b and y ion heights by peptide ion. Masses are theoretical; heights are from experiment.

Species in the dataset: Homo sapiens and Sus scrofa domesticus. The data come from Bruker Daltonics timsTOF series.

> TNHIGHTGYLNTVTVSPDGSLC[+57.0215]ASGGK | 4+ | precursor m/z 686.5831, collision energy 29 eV
348.19 45 y4
390.19 100 y8²⁺
419.22 43 y5
466.24 70 b4
491.23 88 b9²⁺
524.74 55 y11²⁺
568.26 57 y12²⁺
579.26 64 y6
604.79 79 b11²⁺
655.32 57 b12²⁺
704.85 51 b13²⁺
755.38 60 b14²⁺
779.37 75 y8
836.39 51 y9
951.42 33 y10
954.47 17 b18²⁺
982.98 56 b19²⁺
1048.47 77 y11
1135.50 20 y12

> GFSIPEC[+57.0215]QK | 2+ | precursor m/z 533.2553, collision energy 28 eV
275.17 58 y2
292.13 34 b3
405.21 60 b4
435.20 42 y3
564.24 39 y4
661.30 100 y5
774.38 52 y6
861.41 30 y7

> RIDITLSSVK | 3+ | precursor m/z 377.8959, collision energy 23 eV
246.18 16 y2
270.19 28 b2
333.21 19 y3
385.22 93 b3
420.25 100 y4
498.30 49 b4
533.33 79 y5
599.35 41 b5
634.38 41 y6
712.44 10 b6
886.50 18 b8

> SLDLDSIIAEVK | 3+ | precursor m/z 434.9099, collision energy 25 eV
201.12 42 b2
246.18 49 y2
316.15 98 b3
375.22 37 y3
446.26 37 y4
544.26 58 b5
559.34 100 y5
631.29 39 b6
672.43 31 y6
759.46 25 y7
874.49 35 y8
1102.60 6 y10

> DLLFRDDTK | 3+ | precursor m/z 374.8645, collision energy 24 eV
248.16 53 y2
317.66 45 y5²⁺
363.19 23 y3
391.20 13 y6²⁺
447.74 100 y7²⁺
478.21 19 y4
504.28 27 y8²⁺
634.32 18 y5
760.40 24 b6
781.38 41 y6
894.47 3 y7

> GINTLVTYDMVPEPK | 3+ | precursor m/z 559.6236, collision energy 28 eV
244.17 17 y2
285.16 61 b3
386.20 68 b4
470.26 100 y4
569.33 48 y5
598.36 90 b6
699.40 49 b7
700.37 43 y6
815.40 48 y7
862.47 21 b8
977.49 49 b9
978.46 50 y8
1079.51 37 y9
1178.58 25 y10

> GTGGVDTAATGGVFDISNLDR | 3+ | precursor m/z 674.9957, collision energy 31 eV
359.20 100 y6²⁺
372.19 50 b5
487.21 35 b6
517.27 54 y4
604.30 90 y5
659.30 32 b8
717.39 68 y6
718.36 8 y14²⁺
730.34 15 b9
826.40 72 y16²⁺
831.38 56 b10
832.42 47 y7
904.44 7 y18²⁺
945.43 37 b12
979.48 65 y8
983.48 15 y20²⁺
1044.50 28 b13
1135.57 35 y10
1192.60 40 y11
1306.59 30 b15

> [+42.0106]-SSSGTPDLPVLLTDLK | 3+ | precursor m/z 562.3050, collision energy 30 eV
304.11 61 b3
361.14 67 b4
375.22 61 y3
449.78 100 y8²⁺
462.18 58 b5
476.27 66 y4
589.36 44 y5
612.37 81 y11²⁺
702.44 15 y6
801.51 10 y7
898.56 40 y8

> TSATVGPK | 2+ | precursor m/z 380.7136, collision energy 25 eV
301.19 79 y3
400.26 100 y4
501.30 50 y5
572.34 87 y6
659.37 59 y7

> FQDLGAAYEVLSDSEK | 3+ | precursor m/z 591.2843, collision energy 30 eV
363.19 100 y3
391.16 70 b3
478.21 53 y4
565.25 98 y5
632.30 58 b6
678.33 85 y6
703.34 41 b7
777.40 44 y7
866.40 62 b8
906.44 74 y8
995.45 55 b9
1069.50 64 y9

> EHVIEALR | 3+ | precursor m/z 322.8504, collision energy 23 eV
267.11 90 b2
288.20 33 y2
359.24 58 y3
366.18 100 b3
479.26 29 b4
488.28 72 y4
608.30 23 b5

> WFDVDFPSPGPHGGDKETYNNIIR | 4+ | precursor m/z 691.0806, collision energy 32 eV
334.15 46 b2
449.18 60 b3
515.33 23 y4
548.25 23 b4
629.37 34 y5
661.84 43 y11²⁺
663.28 21 b5
690.35 30 y12²⁺
720.32 44 b13²⁺
758.88 15 y13²⁺
792.44 17 y6
807.41 20 y14²⁺
810.35 21 b6
835.92 19 y15²⁺
884.44 92 y16²⁺
893.48 29 y7
927.96 31 y17²⁺
976.48 100 y18²⁺
1022.53 17 y8
1050.02 49 y19²⁺
1107.53 20 y20²⁺
1150.62 34 y9
1214.58 18 y22²⁺
1322.67 5 y11
1379.69 9 y12
1516.75 12 y13